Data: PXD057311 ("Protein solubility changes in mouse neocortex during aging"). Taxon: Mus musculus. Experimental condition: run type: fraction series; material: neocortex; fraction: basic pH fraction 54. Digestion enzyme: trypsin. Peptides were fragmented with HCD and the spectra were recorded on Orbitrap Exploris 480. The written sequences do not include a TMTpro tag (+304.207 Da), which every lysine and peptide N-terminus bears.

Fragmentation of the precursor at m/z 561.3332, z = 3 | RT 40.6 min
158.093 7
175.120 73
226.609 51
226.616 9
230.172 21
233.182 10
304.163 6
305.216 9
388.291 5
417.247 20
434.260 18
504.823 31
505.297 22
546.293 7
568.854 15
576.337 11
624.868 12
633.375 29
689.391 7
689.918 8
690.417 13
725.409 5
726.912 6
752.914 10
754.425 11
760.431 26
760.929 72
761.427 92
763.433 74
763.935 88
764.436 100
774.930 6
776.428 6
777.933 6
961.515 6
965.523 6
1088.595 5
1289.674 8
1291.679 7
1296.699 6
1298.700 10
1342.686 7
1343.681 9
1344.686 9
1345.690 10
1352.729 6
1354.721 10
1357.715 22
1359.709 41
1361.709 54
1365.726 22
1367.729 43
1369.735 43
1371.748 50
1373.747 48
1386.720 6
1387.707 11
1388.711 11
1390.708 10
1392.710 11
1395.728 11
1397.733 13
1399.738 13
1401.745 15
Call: EAAKQELER
Confidence in the match: secure
Competing matches: none
Modifications: only the fixed ones | Elemental formula: C60[13C]14H126N16[15N]4O23 | Calculated monoisotopic mass: 1680.9656 Da | Explained intensity: 20% | Measured neutral mass: 1680.978 Da | Order taken from the database: none
Ion assignments: y1-NH3 = 158.093, y1 = 175.120, y2 = 304.163, cleaved tag = 305.216, y3 = 417.247, b1 = 434.260, b4(2+) = 504.823, b2 = 505.297, y4 = 546.293, b5(2+) = 568.854, b3 = 576.337, y8(2+) = 624.868, b6(2+) = 633.375, b7(2+) = 689.918, b7(2+) M+1 = 690.417